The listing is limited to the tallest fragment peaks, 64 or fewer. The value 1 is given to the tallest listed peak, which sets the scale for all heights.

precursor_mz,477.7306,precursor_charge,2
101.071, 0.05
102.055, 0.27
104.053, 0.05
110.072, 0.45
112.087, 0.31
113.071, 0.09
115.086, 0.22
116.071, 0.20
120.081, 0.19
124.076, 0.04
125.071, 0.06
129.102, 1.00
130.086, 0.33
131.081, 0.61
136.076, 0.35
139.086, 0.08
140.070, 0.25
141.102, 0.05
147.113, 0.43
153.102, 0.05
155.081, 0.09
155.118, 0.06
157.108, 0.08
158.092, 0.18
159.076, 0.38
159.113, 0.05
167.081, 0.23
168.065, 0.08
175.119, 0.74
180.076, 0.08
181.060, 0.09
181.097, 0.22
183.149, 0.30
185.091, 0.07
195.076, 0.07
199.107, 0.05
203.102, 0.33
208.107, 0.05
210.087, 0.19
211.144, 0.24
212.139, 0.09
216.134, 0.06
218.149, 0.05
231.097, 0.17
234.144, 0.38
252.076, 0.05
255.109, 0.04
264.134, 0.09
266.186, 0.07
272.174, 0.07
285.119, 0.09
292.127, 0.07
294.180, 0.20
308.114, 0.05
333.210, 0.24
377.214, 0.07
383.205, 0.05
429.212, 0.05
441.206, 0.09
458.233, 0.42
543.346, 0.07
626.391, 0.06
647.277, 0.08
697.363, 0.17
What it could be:
- TET[Phospho]PIVSK | very high, 99%
Modified residues: phosphorylation on T3 | Elemental formula: C38H68N9O17P | Calculated monoisotopic mass: 953.4471 Da | Matched intensity: 30% | Protein's organism: Homo sapiens | Neutral mass: 953.447 Da
Identified fragments: 129.102: y1-H2O+ | 147.113: y1+ | 234.144: y2+ | 130.086: y1-NH3+ | 203.102: a2+ | 102.055: immonium E | 333.210: y3+ | 231.097: b2+ | 543.346: y5+ | 272.174: y5++ | 626.391: y6-H3PO4+ | 216.134: y2-H2O+

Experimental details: The sample was prepared from Homo sapiens. Experimental condition: health: multiple myeloma; strain: MM.1S; extract: phosphopeptide enrichment (Fe3+-IMAC). The protease used was trypsin. These are HCD spectra acquired on Q Exactive Plus.